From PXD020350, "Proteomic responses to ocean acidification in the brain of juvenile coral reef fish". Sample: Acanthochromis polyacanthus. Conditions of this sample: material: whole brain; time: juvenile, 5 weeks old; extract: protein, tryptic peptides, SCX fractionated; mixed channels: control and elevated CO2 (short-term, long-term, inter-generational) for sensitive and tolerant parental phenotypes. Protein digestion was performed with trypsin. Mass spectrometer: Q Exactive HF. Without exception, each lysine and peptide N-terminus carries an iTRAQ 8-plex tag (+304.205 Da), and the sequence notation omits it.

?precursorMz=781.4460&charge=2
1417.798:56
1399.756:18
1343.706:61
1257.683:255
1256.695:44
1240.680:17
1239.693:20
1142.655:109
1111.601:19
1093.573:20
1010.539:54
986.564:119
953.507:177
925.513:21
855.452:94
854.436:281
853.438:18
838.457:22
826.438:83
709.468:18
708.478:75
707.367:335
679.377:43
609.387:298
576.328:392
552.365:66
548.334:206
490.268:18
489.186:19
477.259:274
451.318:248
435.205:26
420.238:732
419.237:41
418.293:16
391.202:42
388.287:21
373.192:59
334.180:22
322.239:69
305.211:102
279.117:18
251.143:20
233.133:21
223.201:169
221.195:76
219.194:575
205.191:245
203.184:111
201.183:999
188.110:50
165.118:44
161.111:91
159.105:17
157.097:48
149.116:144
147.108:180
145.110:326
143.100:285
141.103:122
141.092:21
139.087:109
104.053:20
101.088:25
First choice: DGVMFVGTK (confidence 99%)
PTMs: only the fixed ones
Calculated monoisotopic mass: 1560.8795 Da
Mass error: -1.3 ppm
Explained intensity: 44%
Bond coverage: 8 of 8
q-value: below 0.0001
Species: Acanthochromis polyacanthus
Measured neutral mass: 1560.877 Da
Identified fragments: b1 420.238, b3 576.328, b4 707.367, y3 609.387, b5 854.436, b2 477.259, y1 451.318, a3 548.334, b6 953.507, y6 986.564, y8 1142.655, tag ion 305.211, a5 826.438, y2 552.365, b7 1010.539, internal GV 157.097, a4 679.377, internal GVMF 435.205, a6 925.513, immonium M 104.053, b8-H2O 1093.573, internal MF 279.117